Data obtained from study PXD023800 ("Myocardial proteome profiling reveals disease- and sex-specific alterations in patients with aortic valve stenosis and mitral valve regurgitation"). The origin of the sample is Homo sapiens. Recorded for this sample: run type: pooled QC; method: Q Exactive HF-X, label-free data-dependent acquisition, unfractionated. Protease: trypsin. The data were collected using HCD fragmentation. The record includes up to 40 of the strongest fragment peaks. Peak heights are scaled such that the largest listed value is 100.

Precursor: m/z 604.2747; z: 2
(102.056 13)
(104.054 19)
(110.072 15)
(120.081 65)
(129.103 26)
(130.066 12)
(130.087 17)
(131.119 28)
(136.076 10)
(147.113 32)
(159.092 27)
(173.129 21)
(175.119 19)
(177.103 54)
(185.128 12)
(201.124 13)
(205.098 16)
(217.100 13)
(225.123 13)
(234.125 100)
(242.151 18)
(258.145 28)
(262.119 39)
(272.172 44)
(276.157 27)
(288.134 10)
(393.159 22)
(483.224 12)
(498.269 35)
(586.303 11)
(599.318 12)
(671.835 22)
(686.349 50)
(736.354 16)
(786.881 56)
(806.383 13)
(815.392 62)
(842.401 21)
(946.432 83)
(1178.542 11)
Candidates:
* NFMESTPEPR: 99%
Modifications: none
Molecular formula: C51H78N14O18S
Monoisotopic mass: 1206.5339 Da
Explained intensity: 50%
Bonds covered: 7 of 9
Protein: Band 4.1-like protein 2 (EPB41L2, O43491)
Location: 654-663
Taxon: Homo sapiens
Neutral mass: 1206.535 Da
Fragment ions:
102.056 E immonium
104.054 M immonium
120.081 F immonium
175.119 y1
234.125 a2
262.119 b2
272.172 y2
393.159 b3
498.269 y4
599.318 y5
686.349 y6
815.392 y7
946.432 y8